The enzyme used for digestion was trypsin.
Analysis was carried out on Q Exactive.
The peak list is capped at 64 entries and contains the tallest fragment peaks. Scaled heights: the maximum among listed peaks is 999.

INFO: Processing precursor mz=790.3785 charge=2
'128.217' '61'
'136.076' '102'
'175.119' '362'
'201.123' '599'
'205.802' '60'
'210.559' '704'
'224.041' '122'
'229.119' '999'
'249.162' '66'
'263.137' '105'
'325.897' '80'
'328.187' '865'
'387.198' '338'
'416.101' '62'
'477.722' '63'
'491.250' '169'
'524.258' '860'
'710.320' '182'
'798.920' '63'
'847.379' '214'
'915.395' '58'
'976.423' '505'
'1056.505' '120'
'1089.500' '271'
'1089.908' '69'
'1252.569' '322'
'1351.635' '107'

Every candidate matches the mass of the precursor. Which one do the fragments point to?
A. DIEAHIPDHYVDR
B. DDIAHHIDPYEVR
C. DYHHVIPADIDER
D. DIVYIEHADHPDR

D fits best. Tally of matched b and y ions: 3 for A, 1 for B, 1 for C and 13 for D.

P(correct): 99%
Annotation: 136.076 = imm. Y | 175.119 = y1+ | 201.123 = a2+ | 229.119 = b2+ | 263.137 = int. VY | 328.187 = b3+ | 387.198 = y3+ | 491.250 = b4+ | 524.258 = y4+ | 710.320 = y6+ | 847.379 = y7+ | 976.423 = y8+ | 1056.505 = b9+ | 1089.500 = y9+ | 1252.569 = y10+ | 1351.635 = y11+